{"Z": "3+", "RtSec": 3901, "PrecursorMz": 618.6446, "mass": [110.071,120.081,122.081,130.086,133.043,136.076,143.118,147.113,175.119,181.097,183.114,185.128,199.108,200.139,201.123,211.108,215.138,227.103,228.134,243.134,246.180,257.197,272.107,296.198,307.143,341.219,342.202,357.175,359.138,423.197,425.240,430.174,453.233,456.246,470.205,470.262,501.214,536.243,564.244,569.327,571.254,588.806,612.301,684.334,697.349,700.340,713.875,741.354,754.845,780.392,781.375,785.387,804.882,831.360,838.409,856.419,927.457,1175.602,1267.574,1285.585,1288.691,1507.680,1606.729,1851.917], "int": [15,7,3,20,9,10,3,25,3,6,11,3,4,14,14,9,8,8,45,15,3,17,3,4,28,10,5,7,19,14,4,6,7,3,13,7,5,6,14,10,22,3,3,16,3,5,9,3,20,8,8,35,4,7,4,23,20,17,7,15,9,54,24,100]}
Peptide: LNLEVPNM(ox)AATITYC(cam)K
Conf.: 99%
Modifications: oxidation on M8 and carbamidomethylation on C15
Calculated monoisotopic mass: 1852.9063 Da
Bond coverage: 12 of 15
From protein: Male fertility factor kl3 (kl-3, A8Y5B7)
Protein positions: 725-740
Taxon: Drosophila melanogaster
Precursor neutral mass: 1852.912 Da
Order not fixed by the main ion series: L1-N2, P6-M8
Annotated peaks:
147.113	y1+
307.143	y2+
470.205	y3+
571.254	y4+
684.334	y5+
785.387	y6+
856.419	y7+
1285.585	y11+
228.134	b2+
341.219	b3+
470.262	b4+
569.327	b5+
927.457	b8+
130.086	y1-NH3+
838.409	y7-H2O+
1267.574	y11-H2O+
804.882	y14-H2O++
211.108	b2-NH3+
453.233	b4-NH3+
200.139	a2+
215.138	int(TI)
243.134	int(LE)
342.202	int(LEV)
357.175	int(NLE)
359.138	int(PNM(ox))
430.174	int(PNM(ox)A)
456.246	int(NLEV)
501.214	int(PNM(ox)AA)
133.043	imm C(cam)
136.076	imm Y

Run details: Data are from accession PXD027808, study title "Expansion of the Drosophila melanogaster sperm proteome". The sample comes from Drosophila melanogaster. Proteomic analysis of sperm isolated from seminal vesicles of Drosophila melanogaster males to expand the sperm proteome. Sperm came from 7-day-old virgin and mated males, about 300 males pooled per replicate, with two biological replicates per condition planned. Experimental condition: strain: w1118; material: sperm from seminal vesicles; time: 7 days old; medium: cornmeal medium. The enzyme used for digestion was trypsin. Acquisition instrument: Q Exactive.